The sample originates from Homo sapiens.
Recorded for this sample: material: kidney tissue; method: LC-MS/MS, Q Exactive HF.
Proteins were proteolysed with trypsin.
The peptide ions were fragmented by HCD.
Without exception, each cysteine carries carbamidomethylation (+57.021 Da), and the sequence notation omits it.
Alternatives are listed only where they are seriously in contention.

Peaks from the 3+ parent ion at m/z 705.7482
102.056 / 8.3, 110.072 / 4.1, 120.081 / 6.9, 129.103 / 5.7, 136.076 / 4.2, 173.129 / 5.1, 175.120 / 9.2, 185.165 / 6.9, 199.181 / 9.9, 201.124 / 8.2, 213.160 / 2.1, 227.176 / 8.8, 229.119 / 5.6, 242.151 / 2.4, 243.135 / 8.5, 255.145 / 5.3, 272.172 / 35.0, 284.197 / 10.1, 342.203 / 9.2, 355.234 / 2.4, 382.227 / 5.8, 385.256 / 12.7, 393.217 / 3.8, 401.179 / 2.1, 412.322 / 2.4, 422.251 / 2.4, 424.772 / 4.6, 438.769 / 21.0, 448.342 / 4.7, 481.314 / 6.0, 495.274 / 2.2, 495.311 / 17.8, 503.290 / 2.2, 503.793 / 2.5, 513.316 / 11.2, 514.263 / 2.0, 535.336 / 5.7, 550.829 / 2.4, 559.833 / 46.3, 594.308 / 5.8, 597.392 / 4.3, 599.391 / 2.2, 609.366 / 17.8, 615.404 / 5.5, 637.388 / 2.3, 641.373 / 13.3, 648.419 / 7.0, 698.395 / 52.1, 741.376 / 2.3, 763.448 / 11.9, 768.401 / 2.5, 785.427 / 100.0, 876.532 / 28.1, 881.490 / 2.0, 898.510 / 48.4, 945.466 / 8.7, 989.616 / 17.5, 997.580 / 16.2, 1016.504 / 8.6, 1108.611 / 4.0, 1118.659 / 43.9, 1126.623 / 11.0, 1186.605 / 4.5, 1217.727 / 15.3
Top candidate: KGHVLLDLLEVLSGQQLPR (confidence 0.99)
Chemical formula: C95H163N27O27
Precursor error: +0.8 ppm
Matched intensity: 87%
Protein: Nesprin-2 (SYNE2, Q8WXH0)
Precursor neutral mass: 2114.223 Da
Assigned peaks: 102.056 immonium E; 110.072 immonium H; 173.129 LS-CO internal; 175.120 y1; 185.165 VL-CO internal; 199.181 LL-CO internal; 201.124 LS internal; 213.160 VL internal; 227.176 LL internal; 229.119 LD internal; 242.151 QL internal; 243.135 LE internal; 255.145 y2-NH3; 272.172 y2; 342.203 LLD internal; 382.227 b7²⁺; 385.256 y3; 393.217 y7²⁺; 401.179 SGQQ internal; 422.251 b4; 438.769 b8²⁺; 495.311 b9²⁺; 513.316 y4; 535.336 b5; 550.829 b10-H2O²⁺; 559.833 b10²⁺; 609.366 b11²⁺; 641.373 y5; 648.419 b6; 698.395 y6; 763.448 b7; 768.401 y7-NH3; 785.427 y7; 876.532 b8; 881.490 y8-NH3; 898.510 y8; 989.616 b9; 997.580 y9; 1108.611 y10-H2O; 1118.659 b10; 1126.623 y10; 1217.727 b11